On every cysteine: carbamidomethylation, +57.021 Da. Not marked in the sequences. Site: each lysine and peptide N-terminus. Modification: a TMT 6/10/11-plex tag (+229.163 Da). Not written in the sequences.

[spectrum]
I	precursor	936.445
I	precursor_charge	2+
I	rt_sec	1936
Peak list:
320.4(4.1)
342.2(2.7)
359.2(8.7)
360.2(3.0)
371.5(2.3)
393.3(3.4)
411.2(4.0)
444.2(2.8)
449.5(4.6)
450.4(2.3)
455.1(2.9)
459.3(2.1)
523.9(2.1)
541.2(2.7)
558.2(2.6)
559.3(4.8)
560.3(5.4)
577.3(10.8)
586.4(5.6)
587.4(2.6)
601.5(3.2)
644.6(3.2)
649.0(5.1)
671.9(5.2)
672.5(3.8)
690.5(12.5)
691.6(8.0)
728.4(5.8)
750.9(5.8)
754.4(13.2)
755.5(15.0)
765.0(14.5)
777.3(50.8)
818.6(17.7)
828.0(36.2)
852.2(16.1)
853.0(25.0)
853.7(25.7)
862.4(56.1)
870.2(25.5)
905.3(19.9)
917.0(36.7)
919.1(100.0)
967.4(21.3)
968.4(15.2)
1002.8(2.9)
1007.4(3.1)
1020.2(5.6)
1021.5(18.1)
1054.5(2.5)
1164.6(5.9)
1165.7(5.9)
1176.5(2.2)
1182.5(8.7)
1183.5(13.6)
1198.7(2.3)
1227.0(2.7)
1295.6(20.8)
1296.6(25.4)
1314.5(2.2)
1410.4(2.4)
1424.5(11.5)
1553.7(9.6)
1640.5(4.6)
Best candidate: EAQT[Phospho]LDSQIQETSI
Conf.: 0.98
Chemical formula: C72[13C]4H128N18[15N]O33P; Calculated mass: 1870.8764 Da; Matched intensity: 31%; Protein: Microtubule-associated protein 4 (MAP4, P27816); Protein positions: 1139-1152; Species: Homo sapiens; Observed mass: 1870.875 Da; Residues whose order the peaks leave open: A2-Q3, T4-L5, Q10-E11, T12-I14
Fragment matches: y3 +TSI = 320.4 | y5 +QE = 577.3 | y6 +I = 690.5 | y7 +Q = 818.6 | y8 +S = 905.3 | y11 +T[Phospho]LD = 1314.5 | b1 +E = 359.2 | b3 +AQ = 558.2 | b5 +T[Phospho]L = 852.2 | b6 +D = 967.4 | b7 +S = 1054.5 | b8 +Q = 1182.5 | b9 +I = 1295.6 | y5-H2O = 559.3 | y5-NH3 = 560.3 | y11-H2O = 1296.6 | y12-H2O = 1424.5 | b3-NH3 = 541.2 | b5-H3PO4 = 754.4 | b8-H2O = 1164.6 | b1 13C = 360.2 | b6 13C = 968.4

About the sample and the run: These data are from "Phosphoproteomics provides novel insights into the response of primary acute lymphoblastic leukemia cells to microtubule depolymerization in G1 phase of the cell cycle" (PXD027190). Origin (species): Homo sapiens. Digestion of the proteins employed trypsin. Analysis was carried out on Orbitrap Fusion Lumos. Fragment tolerance: 0.5 m/z.